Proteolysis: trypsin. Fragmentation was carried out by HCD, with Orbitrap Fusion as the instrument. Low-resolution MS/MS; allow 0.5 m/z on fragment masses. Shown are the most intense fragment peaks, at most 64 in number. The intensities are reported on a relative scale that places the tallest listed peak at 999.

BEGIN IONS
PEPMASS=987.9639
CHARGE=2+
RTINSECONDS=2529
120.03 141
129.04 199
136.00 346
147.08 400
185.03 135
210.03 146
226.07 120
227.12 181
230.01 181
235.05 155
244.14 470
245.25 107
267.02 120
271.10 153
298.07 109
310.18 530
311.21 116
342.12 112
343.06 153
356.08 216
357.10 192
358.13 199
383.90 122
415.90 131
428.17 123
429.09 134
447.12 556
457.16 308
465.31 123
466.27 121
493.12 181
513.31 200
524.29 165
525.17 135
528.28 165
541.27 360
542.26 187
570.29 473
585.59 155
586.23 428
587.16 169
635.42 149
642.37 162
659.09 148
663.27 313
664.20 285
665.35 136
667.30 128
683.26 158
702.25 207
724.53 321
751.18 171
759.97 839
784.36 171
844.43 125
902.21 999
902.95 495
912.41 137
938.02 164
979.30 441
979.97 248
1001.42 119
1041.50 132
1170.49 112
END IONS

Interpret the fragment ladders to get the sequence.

Precursor m/z 987.9639, charge 2+, neutral mass 1973.913 Da.

y-ion ladder, read starting at the C-terminus, from H2O plus a proton (19.018):
y1 147.08: +128.06 = K/Q
y2 310.18: +163.10 = Y
y3 457.16: +146.98 = F
y4 528.28: +71.12 = A
y5 642.37: +114.09 = N
Difference between MH+ and the last y ion: 1332.55 = unidentified residues

b series from the N-terminal end, starting value H+ (1.007):
b2 271.10: +270.09 = possibly N + R (order not shown)
b? 570.29: +299.19 = possibly L/I + W (order not shown)
b? 683.26: +112.97 = L/I
b? 784.36: +101.10 = T
b? 912.41: +128.05 = K/Q
b? 1041.50: +129.09 = E
b? 1170.49: +128.99 = E

Given the precursor mass, the b ion at 1170.49 and the y ion at 642.37 break bonds that are 163.07 apart: Y

Combined: {270.09}{299.19}LT(K/Q)EEYNAFY(K/Q). These steps give only the mass of each gap. I and L are not distinguished.

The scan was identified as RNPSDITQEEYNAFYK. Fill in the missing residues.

270.09 = RN (calculated 270.144)
299.19 = PSD (calculated 299.112)
Calculated mass 1973.912 Da; observed 1973.913 Da.

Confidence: 99%
Fragment assignments:
* 120.03 = Imm-F
* 129.04 = a1 or y1-H2O
* 136.00 = Imm-Y
* 147.08 = y1
* 271.10 = b2
* 310.18 = y2
* 457.16 = y3
* 528.28 = y4
* 570.29 = b5
* 642.37 = y5
* 683.26 = b6
* 724.53 = b12(2+)
* 759.97 = b13(2+)
* 784.36 = b7
* 912.41 = b8
* 979.30 = p-H2O(2+)
* 1041.50 = b9
* 1170.49 = b10